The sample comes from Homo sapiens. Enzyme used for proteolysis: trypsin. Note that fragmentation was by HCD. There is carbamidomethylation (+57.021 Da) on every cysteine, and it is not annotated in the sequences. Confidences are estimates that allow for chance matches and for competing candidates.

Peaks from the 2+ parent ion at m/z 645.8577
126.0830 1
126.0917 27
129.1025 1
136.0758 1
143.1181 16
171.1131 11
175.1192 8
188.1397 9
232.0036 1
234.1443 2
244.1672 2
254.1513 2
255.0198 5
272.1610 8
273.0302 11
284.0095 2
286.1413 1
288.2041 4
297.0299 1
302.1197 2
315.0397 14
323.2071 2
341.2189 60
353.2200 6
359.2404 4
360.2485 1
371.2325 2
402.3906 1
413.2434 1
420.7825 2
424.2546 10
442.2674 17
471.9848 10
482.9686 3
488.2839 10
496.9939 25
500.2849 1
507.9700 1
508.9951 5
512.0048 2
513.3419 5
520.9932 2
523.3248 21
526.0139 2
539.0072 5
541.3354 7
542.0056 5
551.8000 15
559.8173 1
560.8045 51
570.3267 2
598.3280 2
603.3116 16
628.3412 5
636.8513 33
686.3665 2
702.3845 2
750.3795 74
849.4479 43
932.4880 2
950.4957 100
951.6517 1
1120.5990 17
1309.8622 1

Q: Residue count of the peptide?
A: Peptide length = 11 residues.

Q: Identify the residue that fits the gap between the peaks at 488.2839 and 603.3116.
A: The difference is 115.0277, which corresponds to aspartate (D), residue mass 115.0269.

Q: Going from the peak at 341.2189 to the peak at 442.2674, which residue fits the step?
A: Difference 101.0485, in line with threonine (T) (residue mass 101.0477).

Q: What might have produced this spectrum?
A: GLK(ac)TVFDEAIR (99%)

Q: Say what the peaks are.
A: 175.1192: y1; 288.2041: y2; 359.2404: y3; 488.2839: y4; 603.3116: y5; 750.3795: y6; 849.4479: y7; 950.4957: y8; 1120.5990: y9; 560.8045: y9²⁺; 171.1131: b2; 341.2189: b3; 442.2674: b4; 541.3354: b5; 551.8000: y9-H2O²⁺; 323.2071: b3-H2O; 424.2546: b4-H2O; 523.3248: b5-H2O; 143.1181: a2; 513.3419: a5; 636.8513: p-H2O²⁺; 244.1672: K(ac)T-CO internal; 254.1513: K(ac)T-H2O internal; 272.1610: K(ac)T internal; 353.2200: K(ac)TV-H2O internal; 371.2325: K(ac)TV internal; 126.0917: K(ac)-NH3 immonium

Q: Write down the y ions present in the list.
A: y1, y2, y3, y4, y5, y6, y7, y8 and y9.

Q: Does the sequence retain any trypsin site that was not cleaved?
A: Zero missed sites.

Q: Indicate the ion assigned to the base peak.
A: Identity of m/z 950.4957: y8 - the last 8 residues (TVFDEAIR), charge 1+.